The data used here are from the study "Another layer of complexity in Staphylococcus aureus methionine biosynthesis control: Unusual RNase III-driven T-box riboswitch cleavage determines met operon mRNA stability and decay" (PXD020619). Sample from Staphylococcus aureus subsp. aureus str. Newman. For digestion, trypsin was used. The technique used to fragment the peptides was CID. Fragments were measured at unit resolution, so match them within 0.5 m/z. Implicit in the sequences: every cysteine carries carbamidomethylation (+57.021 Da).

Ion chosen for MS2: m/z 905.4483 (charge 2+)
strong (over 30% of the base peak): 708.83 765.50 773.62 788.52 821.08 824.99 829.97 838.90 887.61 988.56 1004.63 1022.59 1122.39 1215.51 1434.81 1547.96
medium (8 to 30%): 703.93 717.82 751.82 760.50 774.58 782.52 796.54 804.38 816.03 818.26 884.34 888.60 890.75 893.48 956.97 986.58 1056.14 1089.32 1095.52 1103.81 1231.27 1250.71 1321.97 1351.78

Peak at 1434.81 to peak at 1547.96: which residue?
Gap of 113.15 observed, consistent with residue mass 113.08 for leucine or isoleucine (L/I).

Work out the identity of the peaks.
y6 = 788.52; y8 +SI = 988.56; y9 +D = 1103.81; y10 +F = 1250.71; y11 +T = 1351.78; b9 = 1022.59; b12 +K[Label:13C(6)15N(2)]YL = 1434.81; b13 +L = 1547.96; b7-18 = 804.38

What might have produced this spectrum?
1. TLEDTFDSIK[Label:13C(6)15N(2)]YLLED, 99%

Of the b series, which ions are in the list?
b9, b12 and b13.

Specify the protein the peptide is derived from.
L-lactate dehydrogenase 2 (ldh2, A6QK89), residues 305 to 319.